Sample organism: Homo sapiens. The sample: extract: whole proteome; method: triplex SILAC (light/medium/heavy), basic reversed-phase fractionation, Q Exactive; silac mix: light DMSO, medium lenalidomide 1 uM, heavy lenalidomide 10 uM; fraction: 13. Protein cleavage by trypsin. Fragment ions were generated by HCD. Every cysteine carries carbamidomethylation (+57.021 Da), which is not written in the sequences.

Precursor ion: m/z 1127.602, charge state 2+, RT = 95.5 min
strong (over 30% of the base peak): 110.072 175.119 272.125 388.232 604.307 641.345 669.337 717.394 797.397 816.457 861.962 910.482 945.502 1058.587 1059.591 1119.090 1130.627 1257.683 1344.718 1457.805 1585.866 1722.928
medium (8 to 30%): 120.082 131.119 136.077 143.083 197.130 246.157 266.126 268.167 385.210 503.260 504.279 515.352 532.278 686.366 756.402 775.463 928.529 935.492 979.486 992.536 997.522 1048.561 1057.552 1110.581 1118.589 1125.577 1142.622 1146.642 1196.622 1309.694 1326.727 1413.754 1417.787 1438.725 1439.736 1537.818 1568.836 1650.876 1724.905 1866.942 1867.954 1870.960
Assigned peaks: 110.072 imm H; 120.082 imm F; 143.083 b2; 175.119 y1; 246.157 y2; 266.126 int HQ; 272.125 b3; 385.210 b4; 388.232 y4; 503.260 y5; 532.278 b5; 604.307 y6; 641.345 a6; 669.337 b6; 717.394 y7; 797.397 b7; 816.457 y8; 861.962 y16++; 910.482 b8; 935.492 y17++; 945.502 y9; 997.522 b9; 1058.587 y10; 1059.591 y10 13C; 1118.589 parent-H2O++; 1119.090 parent-NH3++; 1125.577 b10; 1196.622 b11; 1257.683 y12; 1309.694 b12; 1344.718 y13; 1438.725 b13; 1439.736 b13 13C; 1457.805 y14; 1537.818 b14; 1568.836 y15-NH3; 1585.866 y15; 1650.876 b15; 1722.928 y16; 1866.942 b17; 1867.954 b17 13C
Match: AAELFHQLSQALEVLTDAAAR
Conf.: confident, 99%
Modifications: none; Molecular formula: C99H160N28O32; Monoisotopic mass: 2253.1753 Da; Intensity explained: 82%; Bond coverage: 18 of 20; Neutral mass: 2253.189 Da